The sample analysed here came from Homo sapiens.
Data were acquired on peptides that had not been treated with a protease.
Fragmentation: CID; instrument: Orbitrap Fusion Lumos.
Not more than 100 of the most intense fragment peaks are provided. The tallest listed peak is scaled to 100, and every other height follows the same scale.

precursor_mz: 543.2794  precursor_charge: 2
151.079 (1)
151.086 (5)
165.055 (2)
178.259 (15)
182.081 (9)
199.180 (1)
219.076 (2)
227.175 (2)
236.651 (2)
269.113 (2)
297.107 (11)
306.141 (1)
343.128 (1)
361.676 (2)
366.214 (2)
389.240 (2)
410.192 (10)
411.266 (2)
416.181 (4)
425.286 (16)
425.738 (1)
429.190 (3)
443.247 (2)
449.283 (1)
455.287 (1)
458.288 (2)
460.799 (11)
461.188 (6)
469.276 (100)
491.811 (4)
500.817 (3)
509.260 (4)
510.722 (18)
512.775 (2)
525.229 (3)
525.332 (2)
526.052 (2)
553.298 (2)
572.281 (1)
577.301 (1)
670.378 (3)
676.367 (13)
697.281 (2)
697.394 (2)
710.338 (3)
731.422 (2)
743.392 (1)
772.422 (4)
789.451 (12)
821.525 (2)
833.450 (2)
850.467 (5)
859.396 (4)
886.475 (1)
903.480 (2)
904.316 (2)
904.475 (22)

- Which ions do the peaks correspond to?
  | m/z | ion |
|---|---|
| 182.08 | y1 +Y |
| 297.11 | y2 +D |
| 410.19 | y3 +L |
| 509.26 | y4 +V |
| 710.34 | y6 +SN |
| 577.30 | b5 |
| 676.37 | b6 +V |
| 789.45 | b7 +L |
| 904.48 | b8 +D |
| 772.42 | b7-NH3 |
| 886.48 | b8-H2O |

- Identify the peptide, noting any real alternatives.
    YVLSNVLDY (0.99)

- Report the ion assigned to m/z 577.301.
  At m/z 577.301 the ion is b5, which denotes the first 5 residues (YVLSN), charge 1+.

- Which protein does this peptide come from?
  Vacuolar protein sorting-associated protein 35 (VPS35, Q96QK1), residues 439 to 447.